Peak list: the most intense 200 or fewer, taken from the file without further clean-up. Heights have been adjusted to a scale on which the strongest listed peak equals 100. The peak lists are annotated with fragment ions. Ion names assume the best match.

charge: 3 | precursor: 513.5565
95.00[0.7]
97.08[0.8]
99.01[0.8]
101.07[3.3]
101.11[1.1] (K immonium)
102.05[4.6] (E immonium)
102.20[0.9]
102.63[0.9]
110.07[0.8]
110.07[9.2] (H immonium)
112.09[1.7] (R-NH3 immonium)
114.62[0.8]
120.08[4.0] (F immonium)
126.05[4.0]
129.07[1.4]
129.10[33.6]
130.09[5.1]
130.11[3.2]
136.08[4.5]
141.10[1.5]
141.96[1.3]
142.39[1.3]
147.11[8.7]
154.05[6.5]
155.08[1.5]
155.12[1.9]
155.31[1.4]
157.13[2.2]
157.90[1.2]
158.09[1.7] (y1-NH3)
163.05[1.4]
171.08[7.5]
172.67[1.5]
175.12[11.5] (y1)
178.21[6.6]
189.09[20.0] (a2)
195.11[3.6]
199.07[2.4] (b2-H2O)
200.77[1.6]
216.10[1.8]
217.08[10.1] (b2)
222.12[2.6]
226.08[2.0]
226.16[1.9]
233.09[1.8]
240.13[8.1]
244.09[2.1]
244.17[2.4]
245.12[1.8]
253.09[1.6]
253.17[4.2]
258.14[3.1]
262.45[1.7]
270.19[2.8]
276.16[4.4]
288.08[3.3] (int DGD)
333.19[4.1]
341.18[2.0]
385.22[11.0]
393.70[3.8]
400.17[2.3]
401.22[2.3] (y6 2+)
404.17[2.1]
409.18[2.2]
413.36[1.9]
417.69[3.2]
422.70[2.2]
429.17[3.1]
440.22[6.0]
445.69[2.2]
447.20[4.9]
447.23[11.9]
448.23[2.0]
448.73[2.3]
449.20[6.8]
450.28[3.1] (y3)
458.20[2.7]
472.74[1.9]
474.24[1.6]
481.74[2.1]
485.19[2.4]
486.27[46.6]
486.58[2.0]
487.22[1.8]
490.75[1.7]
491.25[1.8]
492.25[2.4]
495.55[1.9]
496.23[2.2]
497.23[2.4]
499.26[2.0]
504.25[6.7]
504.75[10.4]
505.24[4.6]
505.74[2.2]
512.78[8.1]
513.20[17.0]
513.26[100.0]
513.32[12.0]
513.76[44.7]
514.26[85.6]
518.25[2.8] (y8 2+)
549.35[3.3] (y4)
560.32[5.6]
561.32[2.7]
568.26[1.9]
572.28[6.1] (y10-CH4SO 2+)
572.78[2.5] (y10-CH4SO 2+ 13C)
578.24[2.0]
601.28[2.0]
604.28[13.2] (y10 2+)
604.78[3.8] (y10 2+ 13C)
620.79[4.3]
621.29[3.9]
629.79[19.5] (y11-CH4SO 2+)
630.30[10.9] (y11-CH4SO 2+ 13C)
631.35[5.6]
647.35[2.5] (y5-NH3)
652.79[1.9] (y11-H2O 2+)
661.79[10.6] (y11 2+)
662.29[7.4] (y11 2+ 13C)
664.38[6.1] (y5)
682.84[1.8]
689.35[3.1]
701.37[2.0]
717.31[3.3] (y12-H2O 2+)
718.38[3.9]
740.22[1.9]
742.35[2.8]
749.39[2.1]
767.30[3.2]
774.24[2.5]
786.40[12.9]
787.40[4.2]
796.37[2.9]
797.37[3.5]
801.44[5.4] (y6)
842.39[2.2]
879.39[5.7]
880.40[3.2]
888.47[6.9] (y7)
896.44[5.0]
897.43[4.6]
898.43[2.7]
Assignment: SEDGDM[Oxidation]SHDVFKR (confidence 99%)
Mods: oxidation on M6 | Neutral mass: 1537.648 Da | Order taken from the database: S1-E2, G4-D5, F11-K12

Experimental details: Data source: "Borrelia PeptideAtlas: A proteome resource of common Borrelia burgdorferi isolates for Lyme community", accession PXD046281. Organism(s): Borreliella burgdorferi. Experimental condition: run type: fraction series; strain: B31-5A4; extract: total proteome, high pH reversed-phase fractionation; fraction: fraction 8.